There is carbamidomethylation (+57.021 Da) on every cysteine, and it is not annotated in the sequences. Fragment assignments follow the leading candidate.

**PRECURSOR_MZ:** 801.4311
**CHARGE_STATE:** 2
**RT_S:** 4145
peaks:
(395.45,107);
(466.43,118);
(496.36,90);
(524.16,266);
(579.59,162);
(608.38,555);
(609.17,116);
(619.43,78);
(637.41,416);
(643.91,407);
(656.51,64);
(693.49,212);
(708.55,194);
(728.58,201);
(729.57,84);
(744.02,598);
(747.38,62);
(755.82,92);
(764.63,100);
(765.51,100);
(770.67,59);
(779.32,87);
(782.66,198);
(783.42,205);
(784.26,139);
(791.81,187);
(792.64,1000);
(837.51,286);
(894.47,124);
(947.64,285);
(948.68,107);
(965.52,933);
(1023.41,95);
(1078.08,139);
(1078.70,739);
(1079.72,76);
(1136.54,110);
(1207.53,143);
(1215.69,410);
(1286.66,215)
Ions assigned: 395.45 = y3, 466.43 = y4, 579.59 = y5, 708.55 = y6, 837.51 = y7, 965.52 = y8, 1078.70 = y9, 1215.69 = y10, 608.38 = y10²⁺, 1286.66 = y11, 643.91 = y11²⁺, 693.49 = y12²⁺, 744.02 = y13²⁺, 524.16 = b5, 637.41 = b6, 765.51 = b7, 894.47 = b8, 1023.41 = b9, 1136.54 = b10, 1207.53 = b11, 947.64 = y8-H2O, 619.43 = b6-H2O, 747.38 = b7-H2O, 496.36 = a5, 792.64 = precursor-H2O²⁺, 948.68 = y8-H2O iso1, 1079.72 = y9 iso1
Plausible peptides: {"DTVAHIQEELATLR(+6)": "99%"}
Cleavages seen: 11 of 13; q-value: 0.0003

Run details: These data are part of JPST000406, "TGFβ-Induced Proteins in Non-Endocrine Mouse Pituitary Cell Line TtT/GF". Source species: Mus musculus. Experimental condition: strain: TtT/GF; material: cultured cells; silac mix: vehicle (light) and SB431542 TGFβ receptor I inhibitor (heavy); fraction: fraction 4. Digestion protease: trypsin. The peptides were measured on LTQ Orbitrap. Low-resolution MS/MS; allow 0.5 m/z on fragment masses.